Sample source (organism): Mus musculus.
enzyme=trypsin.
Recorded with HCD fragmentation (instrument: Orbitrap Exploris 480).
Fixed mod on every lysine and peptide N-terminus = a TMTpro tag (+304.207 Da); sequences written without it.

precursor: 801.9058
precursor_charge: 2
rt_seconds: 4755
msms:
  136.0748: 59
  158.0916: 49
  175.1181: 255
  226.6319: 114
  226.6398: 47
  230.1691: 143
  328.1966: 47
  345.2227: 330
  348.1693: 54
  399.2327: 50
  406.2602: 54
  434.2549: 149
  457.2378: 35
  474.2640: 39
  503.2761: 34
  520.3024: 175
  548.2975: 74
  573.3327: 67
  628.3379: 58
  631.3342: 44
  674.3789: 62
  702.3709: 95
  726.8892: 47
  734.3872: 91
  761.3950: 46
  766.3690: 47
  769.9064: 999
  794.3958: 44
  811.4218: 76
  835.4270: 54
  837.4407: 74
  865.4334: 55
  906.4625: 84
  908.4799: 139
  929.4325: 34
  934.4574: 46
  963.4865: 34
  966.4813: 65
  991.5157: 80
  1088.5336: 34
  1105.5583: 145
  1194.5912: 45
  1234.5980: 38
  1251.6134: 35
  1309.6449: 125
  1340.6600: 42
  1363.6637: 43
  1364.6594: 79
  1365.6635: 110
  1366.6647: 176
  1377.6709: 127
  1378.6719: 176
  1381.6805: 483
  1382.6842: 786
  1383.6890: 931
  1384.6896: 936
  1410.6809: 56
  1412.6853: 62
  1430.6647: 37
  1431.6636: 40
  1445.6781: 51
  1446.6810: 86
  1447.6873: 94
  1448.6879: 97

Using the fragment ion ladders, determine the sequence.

Precursor m/z 801.9058, charge 2+, neutral mass 1601.797 Da.

The y ions, taken from the C-terminus, build up from water plus a proton (19.018):
y1 175.1181: +156.1003 = R
y3 345.2227: +170.1046 = tentatively A + V, or G + L/I, order unknown
y4 474.2640: +129.0413 = E
y5 573.3327: +99.0687 = V
y6 674.3789: +101.0462 = T
y7 837.4407: +163.0618 = Y
y8 908.4799: +71.0392 = A
Last y ion to MH+: 694.32 = a stretch that the mass alone does not identify

b series, N-terminal end first, starting from the mass of a proton (1.007):
b1 434.2549: +433.2476 = E with the terminal +304.21
b2 548.2975: +114.0426 = N
b4 766.3690: +218.0715 = tentatively A + M(+15.99), or M + S, order unknown
b5 929.4325: +163.0635 = Y

From b 548.2975, y 908.4799 and the neutral mass: 147.03 = M(+15.99)

So far the sequence reads ENM(ox)AYTVE(170.1046 Da)R, with masses in place of the unread parts.

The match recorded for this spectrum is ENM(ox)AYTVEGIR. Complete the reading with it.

- GI: calculated 170.106, observed 170.1046
Calculated mass 1601.804 Da; observed 1601.797 Da.

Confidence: 99%
Peak assignments:
* 769.9064 = parent-CH4SO^2
* 345.2227 = y3
* 175.1181 = y1
* 520.3024 = a2
* 434.2549 = b1
* 1105.5583 = y10-CH4SO
* 908.4799 = y8
* 702.3709 = b4-CH4SO
* 991.5157 = y9-CH4SO
* 837.4407 = y7
* 548.2975 = b2
* 573.3327 = y5
* 966.4813 = b6-CH4SO
* 674.3789 = y6
* 136.0748 = immonium Y
* 1410.6809 = b10-H2O
* 865.4334 = b5-CH4SO
* 406.2602 = a1
* 158.0916 = y1-NH3
* 328.1966 = y3-NH3
* 766.3690 = b4
* 1194.5912 = b8-CH4SO
* 631.3342 = b3-CH4SO
* 474.2640 = y4
* 1251.6134 = b9-CH4SO
* 457.2378 = y4-NH3
* 929.4325 = b5